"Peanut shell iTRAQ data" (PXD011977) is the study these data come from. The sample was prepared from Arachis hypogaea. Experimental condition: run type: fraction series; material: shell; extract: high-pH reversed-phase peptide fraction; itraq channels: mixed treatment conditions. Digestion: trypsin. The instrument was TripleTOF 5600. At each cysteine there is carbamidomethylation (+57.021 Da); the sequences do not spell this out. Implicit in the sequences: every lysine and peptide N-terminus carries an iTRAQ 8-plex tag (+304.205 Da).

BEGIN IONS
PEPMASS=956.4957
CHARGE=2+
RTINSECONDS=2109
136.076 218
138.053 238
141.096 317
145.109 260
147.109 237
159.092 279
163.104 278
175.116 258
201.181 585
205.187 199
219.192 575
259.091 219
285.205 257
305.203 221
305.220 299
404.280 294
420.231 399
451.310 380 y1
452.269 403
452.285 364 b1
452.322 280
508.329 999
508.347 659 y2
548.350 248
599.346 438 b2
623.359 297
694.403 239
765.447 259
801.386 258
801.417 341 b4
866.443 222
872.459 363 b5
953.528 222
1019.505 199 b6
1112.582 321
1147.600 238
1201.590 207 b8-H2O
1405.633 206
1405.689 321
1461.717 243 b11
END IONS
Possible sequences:
  FFSDAFEAANGK [90%]
Modified residues: only the fixed ones | Chemical formula: C74[13C]14H130N20[15N]2O25 | Theoretical neutral mass: 1910.9988 Da | Matched intensity: 25% | Backbone bonds with an ion: 7 of 11 | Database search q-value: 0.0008 | Protein: Subtilisin-like protease (Ahy_B04g073476, A0A444ZQH8) | Location: 195-206 | Precursor neutral mass: 1910.977 Da | Order taken from the database: S3-D4, E7-N10